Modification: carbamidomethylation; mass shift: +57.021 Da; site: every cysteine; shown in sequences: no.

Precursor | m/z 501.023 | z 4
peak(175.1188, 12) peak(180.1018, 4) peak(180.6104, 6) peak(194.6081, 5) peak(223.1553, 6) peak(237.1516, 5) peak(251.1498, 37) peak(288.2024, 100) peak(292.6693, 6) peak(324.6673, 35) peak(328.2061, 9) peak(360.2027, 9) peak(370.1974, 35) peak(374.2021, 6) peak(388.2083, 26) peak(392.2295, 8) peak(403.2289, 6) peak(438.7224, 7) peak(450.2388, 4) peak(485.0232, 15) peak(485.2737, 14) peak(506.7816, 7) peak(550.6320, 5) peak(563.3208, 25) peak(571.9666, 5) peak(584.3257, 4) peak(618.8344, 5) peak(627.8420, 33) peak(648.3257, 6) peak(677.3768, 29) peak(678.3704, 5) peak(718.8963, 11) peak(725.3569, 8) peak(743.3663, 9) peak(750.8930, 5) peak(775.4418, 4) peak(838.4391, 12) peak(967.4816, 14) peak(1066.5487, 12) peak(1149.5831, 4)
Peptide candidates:
1. HLHLM(+15.99)VELLRPQDDIR (secure, 99%)
Modified residues: oxidation on M5
Calculated mass: 2000.0626 Da
Intensity explained: 82%
Backbone bonds with an ion: 12 of 15
From protein: Protein phosphatase Slingshot homolog 3 (Ssh3, Q8K330)
Taxon: Mus musculus
Neutral mass: 2000.063 Da
Peak identities:
175.1188	y1
194.6081	b3^2
223.1553	a2
251.1498	b2
288.2024	y2
324.6673	b5^2
370.1974	b3-H2O
374.2021	b6^2
388.2083	b3
403.2289	y3
438.7224	b7^2
450.2388	y7^2
485.0232	prec-CH4SO^4
485.2737	prec-CH4SO^4+i
506.7816	y8^2
563.3208	y9^2
571.9666	b14^3
584.3257	b5-CH4SO
618.8344	y10-H2O^2
627.8420	y10^2
648.3257	b5
677.3768	y11^2
718.8963	y12-CH4SO^2
725.3569	y6-H2O
743.3663	y6
750.8930	y12^2

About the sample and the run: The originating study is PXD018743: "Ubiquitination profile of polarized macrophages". The sample analysed here came from Mus musculus. Sample details: material: macrophages; treatment: interleukin-4; extract: K-ε-GG ubiquitin remnant peptide enrichment. Proteins were proteolysed with trypsin. The mass spectrometer used was Q Exactive, with HCD as the fragmentation method.